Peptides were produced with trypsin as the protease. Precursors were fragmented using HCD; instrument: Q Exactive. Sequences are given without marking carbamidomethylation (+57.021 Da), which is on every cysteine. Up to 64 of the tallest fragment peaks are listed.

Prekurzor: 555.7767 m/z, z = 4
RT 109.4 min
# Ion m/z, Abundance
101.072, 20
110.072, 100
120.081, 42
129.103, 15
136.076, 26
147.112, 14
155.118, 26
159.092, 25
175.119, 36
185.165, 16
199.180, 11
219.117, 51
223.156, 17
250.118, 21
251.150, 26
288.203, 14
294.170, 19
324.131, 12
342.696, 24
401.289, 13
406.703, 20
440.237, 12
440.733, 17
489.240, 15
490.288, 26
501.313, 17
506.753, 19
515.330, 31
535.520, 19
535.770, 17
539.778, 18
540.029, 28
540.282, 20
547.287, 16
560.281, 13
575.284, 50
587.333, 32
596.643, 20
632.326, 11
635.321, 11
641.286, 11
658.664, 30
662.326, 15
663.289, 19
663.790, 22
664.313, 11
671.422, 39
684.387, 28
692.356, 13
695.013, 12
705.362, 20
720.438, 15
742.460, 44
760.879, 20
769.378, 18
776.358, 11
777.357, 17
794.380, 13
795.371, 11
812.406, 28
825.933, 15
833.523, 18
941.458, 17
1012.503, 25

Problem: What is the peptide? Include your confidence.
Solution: M[+15.9949]VADHLQFLHAECHNIIR
Conf.: almost certain

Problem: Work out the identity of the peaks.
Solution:
175.12  y1
288.20  y2
401.29  y3
515.33  y4
941.46  y7
1012.50  y8
506.75  y8^2
575.28  y9^2
705.36  y11^2
769.38  y12^2
825.93  y13^2
596.64  y14^3
658.66  y16^3
760.88  y12-NH3^2
219.12  a2
539.78  precursor-CH4SO^4
324.13  int. ADH
101.07  immonium Q
110.07  immonium H
120.08  immonium F
540.03  precursor-CH4SO^4 iso1
540.28  precursor-CH4SO^4 iso2